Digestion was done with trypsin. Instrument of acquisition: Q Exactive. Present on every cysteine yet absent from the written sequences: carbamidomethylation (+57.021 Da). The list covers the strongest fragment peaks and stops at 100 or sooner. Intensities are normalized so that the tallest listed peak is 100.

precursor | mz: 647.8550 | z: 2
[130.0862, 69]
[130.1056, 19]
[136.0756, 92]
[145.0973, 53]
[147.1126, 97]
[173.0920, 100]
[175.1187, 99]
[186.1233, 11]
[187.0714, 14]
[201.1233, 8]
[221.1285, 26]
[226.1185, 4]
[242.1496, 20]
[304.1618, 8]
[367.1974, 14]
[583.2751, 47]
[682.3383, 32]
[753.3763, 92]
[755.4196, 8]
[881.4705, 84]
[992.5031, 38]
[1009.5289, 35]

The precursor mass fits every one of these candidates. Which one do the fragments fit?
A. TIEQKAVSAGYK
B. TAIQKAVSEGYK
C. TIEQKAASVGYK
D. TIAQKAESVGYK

TAIQKAVSEGYK, option B.

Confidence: confident, 99%
Annotation: {"b2": 173.0920, "y1": 147.1126, "y7": 753.3763, "Y immonium": 136.0756, "y8": 881.4705, "y1-NH3": 130.0862, "a2": 145.0973, "y5": 583.2751, "y9-NH3": 992.5031, "y9": 1009.5289, "y6": 682.3383, "int IQ": 242.1496, "y3": 367.1974, "int EG": 187.0714}